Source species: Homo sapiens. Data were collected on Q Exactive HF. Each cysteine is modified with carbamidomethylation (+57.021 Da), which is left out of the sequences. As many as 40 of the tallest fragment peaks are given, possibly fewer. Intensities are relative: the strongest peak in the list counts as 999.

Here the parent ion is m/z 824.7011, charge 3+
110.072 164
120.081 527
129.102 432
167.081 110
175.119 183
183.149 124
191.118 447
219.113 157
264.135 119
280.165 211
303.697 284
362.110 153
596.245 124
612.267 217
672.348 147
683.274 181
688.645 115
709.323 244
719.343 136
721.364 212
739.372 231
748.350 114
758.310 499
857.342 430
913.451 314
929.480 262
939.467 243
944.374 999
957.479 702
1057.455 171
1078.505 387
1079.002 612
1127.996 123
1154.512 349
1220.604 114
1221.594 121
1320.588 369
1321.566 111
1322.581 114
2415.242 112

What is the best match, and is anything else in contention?
AFPAREPSTPPS(+79.97)PISSSSSSCSR [confident]

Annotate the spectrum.
120.081 (F immonium); 175.119 (y(1)+); 191.118 (a(2)+); 219.113 (b(2)+); 362.110 (int(PPS(+79.97))); 596.245 (y(5)+); 612.267 (y(12)-H3PO4++); 672.348 (b(6)+); 683.274 (y(6)+); 709.323 (y(14)-H3PO4++); 758.310 (y(14)++); 857.342 (y(8)+); 929.480 (a(9)+); 939.467 (b(9)-H2O+); 944.374 (y(9)+); 957.479 (b(9)+); 1057.455 (y(10)+); 1078.505 (y(21)-H3PO4++); 1079.002 (y(21)-H3PO4++ iso1); 1154.512 (y(11)+); 1220.604 (b(12)-H3PO4+); 1221.594 (b(12)-H3PO4+ iso1); 1320.588 (y(13)-H3PO4+)

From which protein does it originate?
Transcription factor GATA-6 (GATA6, Q92908), residues 26 to 48.

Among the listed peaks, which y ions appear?
y1, y5, y6, y8, y9, y10, y11 and y14.